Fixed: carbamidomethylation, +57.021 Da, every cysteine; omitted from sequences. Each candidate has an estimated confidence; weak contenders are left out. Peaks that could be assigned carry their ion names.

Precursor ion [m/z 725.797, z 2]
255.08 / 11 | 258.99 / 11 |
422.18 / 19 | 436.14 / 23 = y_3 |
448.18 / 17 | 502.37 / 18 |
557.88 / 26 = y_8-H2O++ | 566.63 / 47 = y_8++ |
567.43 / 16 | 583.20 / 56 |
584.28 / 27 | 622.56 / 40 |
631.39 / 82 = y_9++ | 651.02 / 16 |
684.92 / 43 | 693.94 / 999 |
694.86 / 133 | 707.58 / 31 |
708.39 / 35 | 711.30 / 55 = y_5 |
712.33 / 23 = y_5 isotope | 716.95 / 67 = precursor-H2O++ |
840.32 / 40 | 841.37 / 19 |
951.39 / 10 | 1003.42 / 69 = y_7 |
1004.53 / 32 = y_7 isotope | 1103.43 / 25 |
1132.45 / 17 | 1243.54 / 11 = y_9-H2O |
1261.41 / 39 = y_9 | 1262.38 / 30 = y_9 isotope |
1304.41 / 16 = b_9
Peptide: [+42.0106]-M[+15.9949]EEYEKFCEK [high, 99%]
Modified residues: acetylation on the N-terminus and oxidation on M1; Calculated monoisotopic mass: 1449.5792 Da; Matched intensity: 25%; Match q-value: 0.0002; Protein match: Centriolar coiled-coil protein of 110 kDa (CCP110, O43303); Measured neutral mass: 1449.579 Da; Order not fixed by the main ion series: Y4-E5, K6-F7, C8-E9

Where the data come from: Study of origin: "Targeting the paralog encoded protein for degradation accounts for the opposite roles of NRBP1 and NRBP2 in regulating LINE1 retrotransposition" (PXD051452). Species: Homo sapiens. Experimental condition: strain: MCF-7; material: cells; extract: immunoprecipitate, in-gel trypsin digest. Enzymatic digestion was performed using trypsin. Fragment masses are of low resolution, good to about 0.5 m/z.